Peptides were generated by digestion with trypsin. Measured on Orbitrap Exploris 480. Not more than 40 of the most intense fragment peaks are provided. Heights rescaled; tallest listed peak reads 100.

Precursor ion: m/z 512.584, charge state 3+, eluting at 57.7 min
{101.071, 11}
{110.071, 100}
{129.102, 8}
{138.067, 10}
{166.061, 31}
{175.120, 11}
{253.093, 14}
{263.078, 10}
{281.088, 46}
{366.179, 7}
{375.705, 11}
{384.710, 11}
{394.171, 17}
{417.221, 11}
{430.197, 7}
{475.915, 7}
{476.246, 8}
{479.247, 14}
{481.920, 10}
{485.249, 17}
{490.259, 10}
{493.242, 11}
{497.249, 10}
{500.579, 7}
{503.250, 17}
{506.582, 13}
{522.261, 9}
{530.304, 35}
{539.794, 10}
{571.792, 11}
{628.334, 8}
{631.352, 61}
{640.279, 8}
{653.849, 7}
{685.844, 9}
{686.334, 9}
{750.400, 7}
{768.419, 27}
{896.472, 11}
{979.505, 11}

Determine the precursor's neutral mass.
1534.730 Da, obtained as 3 × (m/z − 1.00728).

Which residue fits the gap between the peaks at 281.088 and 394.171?
Taking the difference yields 113.083, in agreement with leucine or isoleucine (L/I), residue mass 113.084.

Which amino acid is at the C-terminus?
The residue is arginine (R).

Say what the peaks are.
y1 +R at 175.120; y3 +QN at 417.221; y4 +L at 530.304; y5 +T at 631.352; y6 +H at 768.419; y6²⁺ at 384.710; y7 +Q at 896.472; y8²⁺ +M(ox) at 522.261; y9²⁺ +V at 571.792; y10²⁺ +L at 628.334; y11²⁺ +D at 685.844; b1 +(fo)-H at 166.061; b2 +D at 281.088; b3 +L at 394.171; b4 +V at 493.242; b5 +M(ox) at 640.279; y6-H2O at 750.400; y6-H2O²⁺ at 375.705; y8-CH4SO at 979.505; y8-CH4SO²⁺ at 490.259; y9-CH4SO²⁺ at 539.794; y11-CH4SO²⁺ at 653.849; b2-H2O at 263.078; a1 at 138.067; a2 at 253.093; a3 at 366.179; prec-H2O³⁺ at 506.582; Imm-Q at 101.071; Imm-H at 110.071

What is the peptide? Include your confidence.
(fo)-HDLVM(ox)QHTLQNR [strong]

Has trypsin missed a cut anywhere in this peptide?
No, none.

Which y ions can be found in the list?
y1, y3, y4, y5, y6, y7, y8, y9, y10 and y11.